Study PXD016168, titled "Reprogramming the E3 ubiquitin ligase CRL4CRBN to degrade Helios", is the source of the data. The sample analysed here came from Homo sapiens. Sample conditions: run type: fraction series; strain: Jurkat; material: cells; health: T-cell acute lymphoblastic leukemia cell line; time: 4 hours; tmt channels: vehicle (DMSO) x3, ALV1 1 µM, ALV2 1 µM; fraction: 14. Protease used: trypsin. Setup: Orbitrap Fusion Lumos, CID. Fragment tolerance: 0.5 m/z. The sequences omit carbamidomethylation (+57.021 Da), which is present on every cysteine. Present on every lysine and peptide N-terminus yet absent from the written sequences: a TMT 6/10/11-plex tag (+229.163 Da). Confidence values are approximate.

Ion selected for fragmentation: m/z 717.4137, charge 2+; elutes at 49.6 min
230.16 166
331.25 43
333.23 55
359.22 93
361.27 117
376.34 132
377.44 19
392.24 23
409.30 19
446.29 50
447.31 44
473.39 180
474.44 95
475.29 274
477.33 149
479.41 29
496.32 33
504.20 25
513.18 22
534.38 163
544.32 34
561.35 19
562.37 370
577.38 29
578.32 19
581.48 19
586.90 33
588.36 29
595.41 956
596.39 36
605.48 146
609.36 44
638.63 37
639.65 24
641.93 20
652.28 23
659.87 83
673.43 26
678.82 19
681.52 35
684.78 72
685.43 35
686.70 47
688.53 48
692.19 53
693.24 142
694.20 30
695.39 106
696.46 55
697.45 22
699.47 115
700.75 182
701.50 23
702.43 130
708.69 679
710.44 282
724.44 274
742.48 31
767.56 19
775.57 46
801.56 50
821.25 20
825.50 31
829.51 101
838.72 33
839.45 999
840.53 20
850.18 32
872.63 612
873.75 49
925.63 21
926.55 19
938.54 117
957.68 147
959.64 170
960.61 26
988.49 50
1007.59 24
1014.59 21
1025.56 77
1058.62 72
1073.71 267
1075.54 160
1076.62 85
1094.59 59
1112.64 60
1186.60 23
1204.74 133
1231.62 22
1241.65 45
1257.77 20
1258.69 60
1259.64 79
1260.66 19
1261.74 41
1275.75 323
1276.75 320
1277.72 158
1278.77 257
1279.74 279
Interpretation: MNSPGLQTK (confident, 99%)
Formula: C56[13C]8H110N14[15N]2O18S
Monoisotopic mass: 1432.8114 Da
Explained intensity: 34%
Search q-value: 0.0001
From protein: Citron Rho-interacting kinase (CIT, O14578)
Position in protein: 1430-1438
Protein's organism: Homo sapiens
Peak labels: prec-H2O²⁺ 708.69; y(6) 872.63; b(3) 562.37; b(2) 475.29; y(8) 1073.71; y(7) 959.64; a(3) 534.38; y(2) 477.33; b(7) 957.68; y(3) 605.48; y(1) 376.34; b(1) 361.27; b(5)-NH3 699.47; b(6) 829.51; b(8) 1058.62; a(1) 333.23; a(6) 801.56; y(6)+i 873.75; y(5) 775.57; b(3)-H2O 544.32; y(3)-NH3 588.36; y(7)+i 960.61; y(4)-NH3 701.50; y(1)+i 377.44